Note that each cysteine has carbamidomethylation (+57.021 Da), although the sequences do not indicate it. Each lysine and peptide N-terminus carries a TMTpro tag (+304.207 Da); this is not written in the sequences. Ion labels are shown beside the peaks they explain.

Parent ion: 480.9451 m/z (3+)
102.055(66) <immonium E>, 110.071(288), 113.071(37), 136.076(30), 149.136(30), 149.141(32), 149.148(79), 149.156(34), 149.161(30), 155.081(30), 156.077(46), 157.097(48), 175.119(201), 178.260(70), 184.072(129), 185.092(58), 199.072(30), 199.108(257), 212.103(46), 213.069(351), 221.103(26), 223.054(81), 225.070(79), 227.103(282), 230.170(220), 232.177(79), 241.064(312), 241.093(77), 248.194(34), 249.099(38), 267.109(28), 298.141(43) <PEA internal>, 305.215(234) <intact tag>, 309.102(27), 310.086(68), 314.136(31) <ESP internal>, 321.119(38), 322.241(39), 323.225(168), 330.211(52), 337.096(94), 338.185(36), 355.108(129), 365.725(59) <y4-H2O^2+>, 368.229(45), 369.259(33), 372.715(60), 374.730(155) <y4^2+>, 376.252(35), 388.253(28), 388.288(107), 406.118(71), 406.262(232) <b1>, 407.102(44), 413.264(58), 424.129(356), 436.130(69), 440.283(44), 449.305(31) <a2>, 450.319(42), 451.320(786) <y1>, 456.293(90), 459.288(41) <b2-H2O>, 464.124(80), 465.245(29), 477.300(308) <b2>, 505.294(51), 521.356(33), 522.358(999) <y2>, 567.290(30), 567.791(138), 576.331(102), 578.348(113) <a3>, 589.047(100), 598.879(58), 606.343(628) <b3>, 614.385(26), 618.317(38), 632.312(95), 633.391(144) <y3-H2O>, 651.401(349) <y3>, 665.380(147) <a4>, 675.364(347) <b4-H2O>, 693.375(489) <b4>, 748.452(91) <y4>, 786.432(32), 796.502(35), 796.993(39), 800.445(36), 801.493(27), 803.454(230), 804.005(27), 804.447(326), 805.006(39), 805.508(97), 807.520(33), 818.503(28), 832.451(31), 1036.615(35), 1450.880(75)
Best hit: TAESPEAK
Probability: 99%
Next best: -
PTMs: only the fixed ones | Chemical formula: C50[13C]14H107N11[15N]4O21 | Explained intensity: 44% | Bond coverage: 7 of 7 | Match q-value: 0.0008 | From protein: Titin (Ttn, A2ASS6) | Measured neutral mass: 1439.813 Da | Order taken from the database: none

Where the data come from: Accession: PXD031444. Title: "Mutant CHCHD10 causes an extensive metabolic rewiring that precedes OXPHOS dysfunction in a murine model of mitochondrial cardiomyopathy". The sample was obtained from Mus musculus. Sample details: material: heart. The digest was prepared with trypsin. Data were collected with HCD fragmentation on Orbitrap Fusion Lumos.